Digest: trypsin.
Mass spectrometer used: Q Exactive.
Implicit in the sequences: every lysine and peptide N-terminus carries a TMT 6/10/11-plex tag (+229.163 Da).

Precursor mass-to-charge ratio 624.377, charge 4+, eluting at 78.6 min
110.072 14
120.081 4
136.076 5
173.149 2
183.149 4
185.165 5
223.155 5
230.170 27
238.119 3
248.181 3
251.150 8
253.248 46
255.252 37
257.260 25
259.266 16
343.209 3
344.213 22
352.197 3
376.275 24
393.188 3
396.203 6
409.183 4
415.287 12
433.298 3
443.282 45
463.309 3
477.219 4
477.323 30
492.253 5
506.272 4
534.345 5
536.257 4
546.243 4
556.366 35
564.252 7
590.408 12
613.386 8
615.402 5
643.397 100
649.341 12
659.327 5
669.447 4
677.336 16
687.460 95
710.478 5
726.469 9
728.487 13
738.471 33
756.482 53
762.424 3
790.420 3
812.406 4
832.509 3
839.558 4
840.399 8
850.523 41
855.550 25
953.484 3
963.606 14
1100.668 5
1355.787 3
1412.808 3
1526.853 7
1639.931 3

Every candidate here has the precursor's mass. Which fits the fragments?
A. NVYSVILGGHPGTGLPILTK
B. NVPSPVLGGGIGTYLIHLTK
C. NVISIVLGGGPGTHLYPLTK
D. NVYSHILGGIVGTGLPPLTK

C, namely NVISIVLGGGPGTHLYPLTK.

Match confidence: 99%
Peak identities: H immonium at 110.072, Y immonium at 136.076, internal HL-CO at 223.155, tag ion at 230.170, internal HL at 251.150, b1 at 344.213, internal THL at 352.197, y1 at 376.275, internal PGTH at 393.188, a2 at 415.287, b2 at 443.282, y2 at 477.323, internal PGTHL at 506.272, b3 at 556.366, y3 at 590.408, a4 at 615.402, b4 at 643.397, y4-H2O at 669.447, y4 at 687.460, a5 at 728.487, b5-H2O at 738.471, b5 at 756.482, y5-H2O at 832.509, y5 at 850.523, b6 at 855.550, y6 at 963.606, y7 at 1100.668, y10 at 1355.787, y11 at 1412.808, y13 at 1526.853, y14 at 1639.931